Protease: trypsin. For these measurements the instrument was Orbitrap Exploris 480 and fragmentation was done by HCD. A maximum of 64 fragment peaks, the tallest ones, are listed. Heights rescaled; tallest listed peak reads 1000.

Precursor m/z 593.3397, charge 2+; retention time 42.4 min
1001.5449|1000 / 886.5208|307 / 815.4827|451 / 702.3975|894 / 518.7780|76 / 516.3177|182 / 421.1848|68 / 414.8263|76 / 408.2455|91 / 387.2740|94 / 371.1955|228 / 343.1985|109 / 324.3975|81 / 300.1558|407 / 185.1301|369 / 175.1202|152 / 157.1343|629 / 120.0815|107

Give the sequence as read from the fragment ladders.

The uncharged mass of the precursor at m/z 593.3397 (2+) is 1184.665 Da.

y fragments, read from the C-terminus, starting with one water and one proton (19.018):
y1 175.1202: +156.1024 = R
y3 387.2740: +212.1538 = possibly L/I + V (order not shown)
y4 516.3177: +129.0437 = E
y5 702.3975: +186.0798 = W
y6 815.4827: +113.0852 = L/I
y7 886.5208: +71.0381 = A
y8 1001.5449: +115.0241 = D
Delta (MH+ - last y): 184.13 = possibly A + L/I (order not shown)

b ions: N-terminus first, starting mass one proton (1.007):
b2 185.1301: +184.1228 = possibly A + L/I (order not shown)
b3 300.1558: +115.0257 = D
b4 371.1955: +71.0397 = A

From these steps alone: [gap 184.1228]DALWE[gap 212.1538]R. L stands for leucine or isoleucine, which have the same mass.

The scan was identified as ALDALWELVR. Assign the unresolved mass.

AL weighs 184.121, for the gap of 184.1228.
LV weighs 212.152, for the gap of 212.1538.
The whole peptide comes to 1184.655 Da, against 1184.665 measured.

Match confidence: 0.99
Fragment annotation: a2 (157.1343), y1 (175.1202), b2 (185.1301), b3 (300.1558), a4 (343.1985), b4 (371.1955), y3 (387.2740), y6++ (408.2455), y4 (516.3177), y5 (702.3975), y6 (815.4827), y7 (886.5208), y8 (1001.5449)